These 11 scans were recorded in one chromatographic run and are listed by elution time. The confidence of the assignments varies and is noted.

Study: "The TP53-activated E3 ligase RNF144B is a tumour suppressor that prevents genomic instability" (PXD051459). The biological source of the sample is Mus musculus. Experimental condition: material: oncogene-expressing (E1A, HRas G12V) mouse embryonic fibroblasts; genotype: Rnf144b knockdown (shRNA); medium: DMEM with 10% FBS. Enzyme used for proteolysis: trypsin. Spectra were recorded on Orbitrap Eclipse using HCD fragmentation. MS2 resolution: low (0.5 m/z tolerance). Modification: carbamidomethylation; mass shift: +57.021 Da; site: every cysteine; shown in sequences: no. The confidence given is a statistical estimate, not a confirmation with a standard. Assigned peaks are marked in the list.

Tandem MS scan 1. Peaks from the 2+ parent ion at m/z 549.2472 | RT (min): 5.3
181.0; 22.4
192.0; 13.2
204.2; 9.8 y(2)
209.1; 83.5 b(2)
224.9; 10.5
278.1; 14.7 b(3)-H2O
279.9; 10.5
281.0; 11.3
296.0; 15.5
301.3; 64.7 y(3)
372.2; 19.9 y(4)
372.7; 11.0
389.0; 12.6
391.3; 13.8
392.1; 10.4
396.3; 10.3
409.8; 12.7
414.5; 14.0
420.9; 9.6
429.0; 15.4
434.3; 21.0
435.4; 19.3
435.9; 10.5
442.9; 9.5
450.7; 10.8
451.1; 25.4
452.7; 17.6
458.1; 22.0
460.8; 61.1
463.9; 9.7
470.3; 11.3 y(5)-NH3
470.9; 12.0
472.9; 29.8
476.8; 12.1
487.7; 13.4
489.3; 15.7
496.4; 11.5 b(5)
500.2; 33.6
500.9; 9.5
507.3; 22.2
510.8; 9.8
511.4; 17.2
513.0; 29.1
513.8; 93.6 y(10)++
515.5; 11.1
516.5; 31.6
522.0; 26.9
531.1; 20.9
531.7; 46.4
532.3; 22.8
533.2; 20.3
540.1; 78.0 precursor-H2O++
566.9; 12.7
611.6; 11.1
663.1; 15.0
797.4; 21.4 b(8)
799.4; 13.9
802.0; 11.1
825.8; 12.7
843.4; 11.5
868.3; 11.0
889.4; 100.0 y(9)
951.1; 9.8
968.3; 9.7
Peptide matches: {"AHSEADDAPGK": "99%"}
Mods: none; Formula: C44H68N14O19; Monoisotopic mass: 1096.4785 Da; Precursor mass error: +1.2 ppm; Share of listed intensity explained: 36%; Protein's organism: Mus musculus

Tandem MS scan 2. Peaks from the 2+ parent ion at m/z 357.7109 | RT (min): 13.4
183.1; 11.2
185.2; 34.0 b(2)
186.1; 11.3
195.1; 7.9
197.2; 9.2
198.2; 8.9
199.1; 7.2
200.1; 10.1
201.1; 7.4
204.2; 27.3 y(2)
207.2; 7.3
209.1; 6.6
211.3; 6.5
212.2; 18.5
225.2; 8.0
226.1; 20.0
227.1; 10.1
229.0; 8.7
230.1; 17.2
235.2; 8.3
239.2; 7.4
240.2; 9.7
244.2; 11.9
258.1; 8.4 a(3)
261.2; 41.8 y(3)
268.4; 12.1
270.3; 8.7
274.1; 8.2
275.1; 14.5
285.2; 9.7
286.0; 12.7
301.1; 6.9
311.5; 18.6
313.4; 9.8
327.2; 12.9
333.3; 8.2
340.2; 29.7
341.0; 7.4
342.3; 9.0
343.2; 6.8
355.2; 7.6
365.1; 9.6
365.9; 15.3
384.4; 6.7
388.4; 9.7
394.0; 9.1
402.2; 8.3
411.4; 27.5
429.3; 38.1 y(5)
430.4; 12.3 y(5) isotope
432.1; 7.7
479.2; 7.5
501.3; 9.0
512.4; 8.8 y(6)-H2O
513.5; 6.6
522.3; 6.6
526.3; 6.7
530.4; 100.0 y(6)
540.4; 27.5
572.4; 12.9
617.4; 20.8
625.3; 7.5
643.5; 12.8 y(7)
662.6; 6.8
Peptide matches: {"ALTAPGGK": "95%"}
Mods: none; Formula: C31H55N9O10; Monoisotopic mass: 713.4072 Da; Precursor mass error: +0.1 ppm; Share of listed intensity explained: 32%; Protein's organism: Mus musculus

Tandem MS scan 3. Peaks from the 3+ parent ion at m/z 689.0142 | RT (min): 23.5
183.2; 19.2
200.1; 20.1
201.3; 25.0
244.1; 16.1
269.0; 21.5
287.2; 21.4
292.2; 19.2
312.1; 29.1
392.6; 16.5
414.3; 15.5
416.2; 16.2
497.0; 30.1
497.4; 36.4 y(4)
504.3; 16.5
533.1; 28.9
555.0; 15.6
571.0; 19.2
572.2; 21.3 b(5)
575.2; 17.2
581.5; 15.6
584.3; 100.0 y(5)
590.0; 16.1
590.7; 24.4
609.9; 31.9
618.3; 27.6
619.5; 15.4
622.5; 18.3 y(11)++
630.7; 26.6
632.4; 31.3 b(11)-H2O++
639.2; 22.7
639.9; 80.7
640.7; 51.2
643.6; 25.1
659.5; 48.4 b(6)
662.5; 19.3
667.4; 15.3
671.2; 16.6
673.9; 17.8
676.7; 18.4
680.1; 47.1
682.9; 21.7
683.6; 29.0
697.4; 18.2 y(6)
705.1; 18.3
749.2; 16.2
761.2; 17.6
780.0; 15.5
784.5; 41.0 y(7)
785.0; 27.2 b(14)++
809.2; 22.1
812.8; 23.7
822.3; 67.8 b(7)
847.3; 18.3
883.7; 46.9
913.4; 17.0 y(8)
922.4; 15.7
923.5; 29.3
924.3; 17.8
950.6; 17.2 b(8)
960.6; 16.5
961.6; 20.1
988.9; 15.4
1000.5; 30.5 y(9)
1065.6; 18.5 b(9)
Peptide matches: {"RLSQSSYQDSESLSPPRK": "99%"}
Mods: none; Formula: C86H141N27O32; Monoisotopic mass: 2064.0236 Da; Precursor mass error: -1.4 ppm; Share of listed intensity explained: 30%; Protein's organism: Mus musculus

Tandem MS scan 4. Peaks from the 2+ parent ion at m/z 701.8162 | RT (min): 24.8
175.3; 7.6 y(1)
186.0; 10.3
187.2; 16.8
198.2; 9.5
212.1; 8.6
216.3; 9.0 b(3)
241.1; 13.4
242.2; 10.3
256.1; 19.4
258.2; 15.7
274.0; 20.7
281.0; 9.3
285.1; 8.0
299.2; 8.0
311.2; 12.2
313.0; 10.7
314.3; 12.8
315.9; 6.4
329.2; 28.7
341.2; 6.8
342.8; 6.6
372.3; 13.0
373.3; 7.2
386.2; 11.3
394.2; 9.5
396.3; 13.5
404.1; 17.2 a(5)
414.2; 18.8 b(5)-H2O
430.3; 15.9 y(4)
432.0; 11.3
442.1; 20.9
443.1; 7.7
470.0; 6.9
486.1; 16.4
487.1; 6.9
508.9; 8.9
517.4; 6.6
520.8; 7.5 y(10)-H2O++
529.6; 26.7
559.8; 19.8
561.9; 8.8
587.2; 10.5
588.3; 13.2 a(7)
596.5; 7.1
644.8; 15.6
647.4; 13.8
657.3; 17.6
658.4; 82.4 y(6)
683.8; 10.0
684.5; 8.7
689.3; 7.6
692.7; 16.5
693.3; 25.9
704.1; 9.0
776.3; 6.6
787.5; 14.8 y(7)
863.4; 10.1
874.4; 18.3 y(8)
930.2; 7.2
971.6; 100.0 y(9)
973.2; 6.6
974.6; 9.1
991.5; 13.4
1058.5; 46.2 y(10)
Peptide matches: {"ASGESPSEPMPTGR": "99%"}
Mods: none; Formula: C56H91N17O23S; Monoisotopic mass: 1401.6194 Da; Precursor mass error: -1.1 ppm; Share of listed intensity explained: 36%; Protein's organism: Mus musculus

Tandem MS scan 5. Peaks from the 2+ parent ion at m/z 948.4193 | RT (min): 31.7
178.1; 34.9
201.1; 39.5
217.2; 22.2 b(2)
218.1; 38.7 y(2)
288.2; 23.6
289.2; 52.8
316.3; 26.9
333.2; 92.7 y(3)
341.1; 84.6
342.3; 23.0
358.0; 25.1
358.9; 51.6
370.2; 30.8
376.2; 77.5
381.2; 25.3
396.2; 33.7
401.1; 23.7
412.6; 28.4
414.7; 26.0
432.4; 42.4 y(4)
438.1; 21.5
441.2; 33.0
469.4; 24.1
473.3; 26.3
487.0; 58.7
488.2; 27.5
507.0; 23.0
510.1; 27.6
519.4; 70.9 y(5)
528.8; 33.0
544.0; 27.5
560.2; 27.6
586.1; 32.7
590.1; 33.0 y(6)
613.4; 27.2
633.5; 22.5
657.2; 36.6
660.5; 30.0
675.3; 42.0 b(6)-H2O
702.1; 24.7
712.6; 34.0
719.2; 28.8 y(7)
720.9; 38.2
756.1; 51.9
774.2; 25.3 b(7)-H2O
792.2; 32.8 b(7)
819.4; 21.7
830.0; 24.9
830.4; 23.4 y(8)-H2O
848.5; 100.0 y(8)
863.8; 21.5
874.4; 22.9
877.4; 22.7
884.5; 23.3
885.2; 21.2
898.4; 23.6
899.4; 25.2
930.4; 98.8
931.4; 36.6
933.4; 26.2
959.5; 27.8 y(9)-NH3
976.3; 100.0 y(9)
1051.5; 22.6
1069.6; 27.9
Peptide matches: {"ESCQSTVQQEEASVDAK": "99%"}
Mods: only the fixed ones; Formula: C74H122N22O34S; Monoisotopic mass: 1894.8215 Da; Precursor mass error: +1.4 ppm; Share of listed intensity explained: 29%; Protein's organism: Mus musculus

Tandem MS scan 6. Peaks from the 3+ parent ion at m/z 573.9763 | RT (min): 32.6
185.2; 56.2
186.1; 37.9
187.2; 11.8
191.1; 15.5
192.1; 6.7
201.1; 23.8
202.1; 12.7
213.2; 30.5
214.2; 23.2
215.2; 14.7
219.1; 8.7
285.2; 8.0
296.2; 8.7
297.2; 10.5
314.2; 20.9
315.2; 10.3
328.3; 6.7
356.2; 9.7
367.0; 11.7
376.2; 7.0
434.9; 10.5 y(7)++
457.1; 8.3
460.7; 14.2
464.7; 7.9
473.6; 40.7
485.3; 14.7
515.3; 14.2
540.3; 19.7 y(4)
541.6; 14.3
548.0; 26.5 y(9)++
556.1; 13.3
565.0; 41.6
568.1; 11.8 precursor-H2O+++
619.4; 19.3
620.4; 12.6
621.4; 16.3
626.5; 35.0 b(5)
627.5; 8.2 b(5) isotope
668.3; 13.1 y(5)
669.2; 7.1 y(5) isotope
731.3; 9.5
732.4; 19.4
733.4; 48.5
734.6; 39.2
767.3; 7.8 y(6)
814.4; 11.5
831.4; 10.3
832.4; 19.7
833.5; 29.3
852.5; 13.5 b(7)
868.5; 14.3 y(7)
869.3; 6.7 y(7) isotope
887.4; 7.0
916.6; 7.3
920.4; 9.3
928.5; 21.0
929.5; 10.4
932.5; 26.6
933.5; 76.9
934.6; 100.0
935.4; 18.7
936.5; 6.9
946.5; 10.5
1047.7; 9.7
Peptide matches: {"RLIQDPETVQHLDR": "90%"}
Mods: none; Formula: C73H122N24O24; Monoisotopic mass: 1718.9064 Da; Precursor mass error: +0.4 ppm; Share of listed intensity explained: 14%; Protein's organism: Mus musculus

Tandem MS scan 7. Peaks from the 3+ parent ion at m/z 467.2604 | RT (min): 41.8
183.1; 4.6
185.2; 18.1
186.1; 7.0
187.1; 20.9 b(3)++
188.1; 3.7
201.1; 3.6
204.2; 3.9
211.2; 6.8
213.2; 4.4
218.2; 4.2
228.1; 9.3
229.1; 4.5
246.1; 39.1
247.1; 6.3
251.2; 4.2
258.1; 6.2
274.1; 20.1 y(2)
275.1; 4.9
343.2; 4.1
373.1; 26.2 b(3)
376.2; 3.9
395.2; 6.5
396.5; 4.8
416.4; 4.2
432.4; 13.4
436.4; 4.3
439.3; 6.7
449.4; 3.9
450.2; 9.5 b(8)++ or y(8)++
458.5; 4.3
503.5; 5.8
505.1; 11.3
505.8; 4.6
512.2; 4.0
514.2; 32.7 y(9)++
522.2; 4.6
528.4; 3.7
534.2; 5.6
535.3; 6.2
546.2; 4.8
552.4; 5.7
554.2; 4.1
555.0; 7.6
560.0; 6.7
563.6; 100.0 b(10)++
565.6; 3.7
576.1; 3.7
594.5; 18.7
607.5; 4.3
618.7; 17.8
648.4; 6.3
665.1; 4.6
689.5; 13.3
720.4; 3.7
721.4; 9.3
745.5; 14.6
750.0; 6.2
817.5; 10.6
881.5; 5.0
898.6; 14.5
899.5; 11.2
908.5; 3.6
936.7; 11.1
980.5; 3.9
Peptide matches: {"DQEKVAEVARVR": "45%", "IVGAEIQHITYR": "25%"}

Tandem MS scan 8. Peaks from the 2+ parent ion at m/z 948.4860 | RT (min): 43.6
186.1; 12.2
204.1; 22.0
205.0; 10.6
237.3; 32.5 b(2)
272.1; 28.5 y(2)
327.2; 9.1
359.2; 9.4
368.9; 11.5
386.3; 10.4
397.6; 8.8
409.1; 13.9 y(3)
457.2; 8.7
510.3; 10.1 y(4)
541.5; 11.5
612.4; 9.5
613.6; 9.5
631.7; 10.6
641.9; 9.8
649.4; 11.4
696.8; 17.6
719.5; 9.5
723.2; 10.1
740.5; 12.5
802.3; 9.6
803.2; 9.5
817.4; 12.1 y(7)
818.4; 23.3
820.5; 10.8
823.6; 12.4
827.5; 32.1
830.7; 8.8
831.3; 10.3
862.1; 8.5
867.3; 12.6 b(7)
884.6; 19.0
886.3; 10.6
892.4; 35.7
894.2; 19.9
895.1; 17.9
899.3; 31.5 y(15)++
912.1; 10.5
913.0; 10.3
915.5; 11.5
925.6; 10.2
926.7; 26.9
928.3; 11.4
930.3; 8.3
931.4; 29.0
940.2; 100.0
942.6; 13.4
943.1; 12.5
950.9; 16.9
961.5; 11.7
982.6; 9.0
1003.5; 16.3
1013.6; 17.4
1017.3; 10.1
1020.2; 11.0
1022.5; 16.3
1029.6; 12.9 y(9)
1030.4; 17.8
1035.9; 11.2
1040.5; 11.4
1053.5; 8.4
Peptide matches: {"VHCDVQQVLGHLTHPR": "99%"}
Mods: only the fixed ones; Formula: C81H130N28O23S; Monoisotopic mass: 1894.9584 Da; Precursor mass error: -0.5 ppm; Share of listed intensity explained: 15%; Protein's organism: Mus musculus

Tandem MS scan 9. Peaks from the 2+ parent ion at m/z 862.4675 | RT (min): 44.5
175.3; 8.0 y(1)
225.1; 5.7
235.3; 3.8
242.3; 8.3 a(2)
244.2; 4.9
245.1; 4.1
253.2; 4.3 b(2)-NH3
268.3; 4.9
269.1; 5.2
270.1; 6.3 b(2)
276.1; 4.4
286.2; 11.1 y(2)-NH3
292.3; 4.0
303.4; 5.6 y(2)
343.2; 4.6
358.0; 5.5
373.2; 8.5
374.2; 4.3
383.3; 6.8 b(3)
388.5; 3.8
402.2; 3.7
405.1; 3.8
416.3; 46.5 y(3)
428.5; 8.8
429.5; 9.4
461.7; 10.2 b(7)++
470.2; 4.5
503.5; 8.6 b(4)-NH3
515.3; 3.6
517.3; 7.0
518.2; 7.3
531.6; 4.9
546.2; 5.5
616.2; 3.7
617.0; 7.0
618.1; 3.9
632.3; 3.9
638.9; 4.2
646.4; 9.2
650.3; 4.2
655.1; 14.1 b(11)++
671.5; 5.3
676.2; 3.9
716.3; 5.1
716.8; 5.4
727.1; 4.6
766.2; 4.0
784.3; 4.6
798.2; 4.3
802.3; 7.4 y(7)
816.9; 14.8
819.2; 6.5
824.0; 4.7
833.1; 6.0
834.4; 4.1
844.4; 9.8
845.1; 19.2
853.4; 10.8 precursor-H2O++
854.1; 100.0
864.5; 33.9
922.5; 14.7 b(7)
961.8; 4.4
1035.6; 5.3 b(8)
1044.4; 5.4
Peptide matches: {"RILHCLELASDIQR": "99%"}
Mods: only the fixed ones; Formula: C73H126N24O22S; Monoisotopic mass: 1722.9199 Da; Precursor mass error: +0.3 ppm; Share of listed intensity explained: 29%; Protein's organism: Mus musculus

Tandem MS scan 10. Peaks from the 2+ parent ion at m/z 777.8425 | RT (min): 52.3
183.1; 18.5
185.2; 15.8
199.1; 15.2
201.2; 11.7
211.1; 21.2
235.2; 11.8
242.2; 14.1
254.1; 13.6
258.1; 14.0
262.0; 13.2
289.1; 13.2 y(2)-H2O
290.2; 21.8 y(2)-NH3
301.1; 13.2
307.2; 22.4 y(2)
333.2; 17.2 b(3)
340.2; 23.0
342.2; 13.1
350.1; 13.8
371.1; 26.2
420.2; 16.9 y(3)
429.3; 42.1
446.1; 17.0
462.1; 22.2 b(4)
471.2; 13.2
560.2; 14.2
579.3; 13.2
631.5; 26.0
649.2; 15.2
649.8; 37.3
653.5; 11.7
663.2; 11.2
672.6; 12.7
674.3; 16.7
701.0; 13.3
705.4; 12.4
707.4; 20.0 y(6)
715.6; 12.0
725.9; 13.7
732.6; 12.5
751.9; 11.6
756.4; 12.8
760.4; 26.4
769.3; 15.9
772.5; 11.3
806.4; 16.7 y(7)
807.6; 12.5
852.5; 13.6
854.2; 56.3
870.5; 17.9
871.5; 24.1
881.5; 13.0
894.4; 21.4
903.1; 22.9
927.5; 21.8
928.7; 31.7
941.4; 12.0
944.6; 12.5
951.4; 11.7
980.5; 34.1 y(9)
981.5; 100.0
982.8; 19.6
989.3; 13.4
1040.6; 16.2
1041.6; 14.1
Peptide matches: {"GDCEISSVEGTLCK": "90%"}
Mods: only the fixed ones; Formula: C61H103N17O26S2; Monoisotopic mass: 1553.6702 Da; Precursor mass error: +0.2 ppm; Share of listed intensity explained: 15%; Protein's organism: Mus musculus

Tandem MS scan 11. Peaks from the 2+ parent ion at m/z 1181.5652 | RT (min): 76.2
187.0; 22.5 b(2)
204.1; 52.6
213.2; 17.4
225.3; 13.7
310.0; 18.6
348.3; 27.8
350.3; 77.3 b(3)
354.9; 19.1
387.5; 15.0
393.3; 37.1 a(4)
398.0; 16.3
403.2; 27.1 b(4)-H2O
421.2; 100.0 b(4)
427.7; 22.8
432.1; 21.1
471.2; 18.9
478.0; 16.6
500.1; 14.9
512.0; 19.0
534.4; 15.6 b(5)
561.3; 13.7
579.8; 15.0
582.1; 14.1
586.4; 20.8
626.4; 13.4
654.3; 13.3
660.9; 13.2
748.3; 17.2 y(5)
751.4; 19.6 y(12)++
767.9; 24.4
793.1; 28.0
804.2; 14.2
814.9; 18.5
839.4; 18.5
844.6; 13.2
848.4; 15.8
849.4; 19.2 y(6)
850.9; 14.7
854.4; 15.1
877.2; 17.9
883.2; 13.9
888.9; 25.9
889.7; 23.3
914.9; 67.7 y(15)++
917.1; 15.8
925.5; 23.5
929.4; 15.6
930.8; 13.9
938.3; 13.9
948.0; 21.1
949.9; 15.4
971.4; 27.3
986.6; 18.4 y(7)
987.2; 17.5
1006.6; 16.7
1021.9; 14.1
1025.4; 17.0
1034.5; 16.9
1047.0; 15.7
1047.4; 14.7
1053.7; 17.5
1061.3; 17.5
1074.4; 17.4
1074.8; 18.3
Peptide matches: {"SVYALPTESIAPFHTCYYSR": "90%"}
Mods: only the fixed ones; Formula: C108H156N26O32S; Monoisotopic mass: 2361.1100 Da; Precursor mass error: +2.5 ppm; Share of listed intensity explained: 30%; Protein's organism: Mus musculus